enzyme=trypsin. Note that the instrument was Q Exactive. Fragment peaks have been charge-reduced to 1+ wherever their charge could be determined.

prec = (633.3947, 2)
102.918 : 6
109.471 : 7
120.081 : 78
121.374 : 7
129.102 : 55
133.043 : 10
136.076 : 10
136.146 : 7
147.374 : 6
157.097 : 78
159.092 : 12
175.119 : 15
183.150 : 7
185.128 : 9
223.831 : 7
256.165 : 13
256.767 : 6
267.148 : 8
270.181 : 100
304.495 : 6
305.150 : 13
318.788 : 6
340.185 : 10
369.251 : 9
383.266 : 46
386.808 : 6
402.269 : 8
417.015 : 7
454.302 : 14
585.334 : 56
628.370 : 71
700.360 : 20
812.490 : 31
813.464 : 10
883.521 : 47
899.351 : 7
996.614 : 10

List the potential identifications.
[Carbamyl]-ILIAAIPEIAAK
Probability correct: 0.90

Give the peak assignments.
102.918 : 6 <?>
109.471 : 7 <?>
120.081 : 78 <?>
121.374 : 7 <?>
129.102 : 55 <a1+>
133.043 : 10 <?>
136.076 : 10 <?>
136.146 : 7 <?>
147.374 : 6 <?>
157.097 : 78 <b1+>
159.092 : 12 <?>
175.119 : 15 <?>
183.150 : 7 <?>
185.128 : 9 <int(IA)>
223.831 : 7 <?>
256.165 : 13 <int(IAA)>
256.767 : 6 <?>
267.148 : 8 <?>
270.181 : 100 <b2+>
304.495 : 6 <?>
305.150 : 13 <?>
318.788 : 6 <?>
340.185 : 10 <int(IPE)>
369.251 : 9 <int(LIAA)>
383.266 : 46 <b3+>
386.808 : 6 <?>
402.269 : 8 <y4+>
417.015 : 7 <?>
454.302 : 14 <b4+>
585.334 : 56 <?>
628.370 : 71 <y6+>
700.360 : 20 <?>
812.490 : 31 <y8+>
813.464 : 10 <?>
883.521 : 47 <y9+>
899.351 : 7 <?>
996.614 : 10 <y10+>